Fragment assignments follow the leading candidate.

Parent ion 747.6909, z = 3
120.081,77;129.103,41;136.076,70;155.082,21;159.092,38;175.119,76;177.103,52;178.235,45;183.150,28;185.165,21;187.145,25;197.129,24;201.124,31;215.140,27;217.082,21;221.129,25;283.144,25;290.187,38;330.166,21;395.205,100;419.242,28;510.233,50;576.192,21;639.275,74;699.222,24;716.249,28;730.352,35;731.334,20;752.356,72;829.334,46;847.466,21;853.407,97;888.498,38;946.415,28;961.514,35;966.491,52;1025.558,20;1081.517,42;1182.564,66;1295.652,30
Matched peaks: 175.119 (y1) | 395.205 (y3) | 510.233 (y4) | 639.275 (y5) | 752.356 (y6) | 853.407 (y7) | 966.491 (y8) | 1081.517 (y9) | 1182.564 (y10) | 1295.652 (y11) | 576.192 (b6) | 946.415 (b10) | 716.249 (b8-H2O) | 829.334 (b9-H2O) | 187.145 (int(IT-CO)) | 197.129 (int(IT-H2O)) | 201.124 (int(SL)) | 215.140 (int(IT)) | 217.082 (int(TD)) | 330.166 (int(ITD)) | 136.076 (imm. Y)
Matches: {"(cam)-GGSDSDASLVITDLTLEDYGR": "30%", "GGSDSD(cam)ASLVITDLTLEDYGR": "15%", "GGSD(cam)SDASLVITDLTLEDYGR": "15%"}

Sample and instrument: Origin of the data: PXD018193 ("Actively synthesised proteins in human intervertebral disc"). Species: Homo sapiens. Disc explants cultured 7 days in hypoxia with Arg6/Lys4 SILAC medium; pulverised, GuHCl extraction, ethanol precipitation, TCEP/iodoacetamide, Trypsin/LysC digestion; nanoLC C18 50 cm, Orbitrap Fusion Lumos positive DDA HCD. Proteolysis was carried out with trypsin. Instrument: Orbitrap Fusion Lumos, HCD.